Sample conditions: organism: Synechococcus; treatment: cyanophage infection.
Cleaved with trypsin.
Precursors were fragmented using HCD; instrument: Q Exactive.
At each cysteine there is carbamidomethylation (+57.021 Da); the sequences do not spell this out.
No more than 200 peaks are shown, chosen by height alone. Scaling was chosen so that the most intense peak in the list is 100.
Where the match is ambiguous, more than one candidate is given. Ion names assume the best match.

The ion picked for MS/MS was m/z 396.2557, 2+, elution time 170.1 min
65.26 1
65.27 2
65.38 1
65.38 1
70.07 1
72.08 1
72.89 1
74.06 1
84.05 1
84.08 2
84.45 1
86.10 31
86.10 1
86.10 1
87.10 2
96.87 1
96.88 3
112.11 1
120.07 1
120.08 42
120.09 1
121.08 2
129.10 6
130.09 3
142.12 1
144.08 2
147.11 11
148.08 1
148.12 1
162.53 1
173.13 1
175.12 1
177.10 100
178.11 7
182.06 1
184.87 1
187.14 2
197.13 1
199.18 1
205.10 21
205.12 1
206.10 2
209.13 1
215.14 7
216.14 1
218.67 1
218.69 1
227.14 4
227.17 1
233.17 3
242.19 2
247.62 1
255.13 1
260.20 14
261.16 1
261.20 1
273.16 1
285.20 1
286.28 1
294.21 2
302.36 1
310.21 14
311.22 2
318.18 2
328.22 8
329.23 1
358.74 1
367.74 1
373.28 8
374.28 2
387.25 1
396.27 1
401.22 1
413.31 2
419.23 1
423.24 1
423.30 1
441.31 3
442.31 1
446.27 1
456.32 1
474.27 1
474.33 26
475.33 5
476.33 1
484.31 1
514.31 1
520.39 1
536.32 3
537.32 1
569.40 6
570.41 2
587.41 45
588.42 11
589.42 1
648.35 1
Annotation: 74.06 immonium T | 84.08 immonium K-NH3 | 86.10 immonium L/I | 87.10 immonium L/I 13C | 120.08 immonium F | 121.08 immonium F 13C | 129.10 y1-H2O | 130.09 y1-NH3 | 147.11 y1 | 148.12 y1 13C | 177.10 a2 | 178.11 a2 13C | 187.14 internal LT-CO | 197.13 internal LT-H2O | 199.18 internal LL-CO | 205.10 b2 | 206.10 b2 13C | 215.14 internal LT | 216.14 internal LT 13C | 227.17 internal LL | 233.17 internal FL-CO | 242.19 y2-H2O | 260.20 y2 | 261.16 internal FL | 261.20 y2 13C | 285.20 y5-H2O 2+ | 294.21 y5 2+ | 310.21 internal LTL-H2O | 311.22 internal LTL-H2O 13C | 318.18 b3 | 328.22 internal LTL | 329.23 internal LTL 13C | 358.74 y6-H2O 2+ | 367.74 y6 2+ | 373.28 y3 | 374.28 y3 13C | 387.25 prec-H2O 2+ | 401.22 b4-H2O | 419.23 b4 | 441.31 internal LTLL | 442.31 internal LTLL 13C | 456.32 y4-H2O | 474.33 y4 | 475.33 y4 13C | 476.33 y4 13C2 | 514.31 b5-H2O | 569.40 y5-H2O | 570.41 y5-H2O 13C | 587.41 y5 | 588.42 y5 13C | 589.42 y5 13C2
Sequence: GFLTLLK
Probability correct: 0.99
Modified residues: none | Elemental formula: C39H66N8O9 | Theoretical neutral mass: 790.4953 Da | Precursor error: +2.0 ppm | Explained intensity: 92% | Observed mass: 790.497 Da | Residues whose order the peaks leave open: none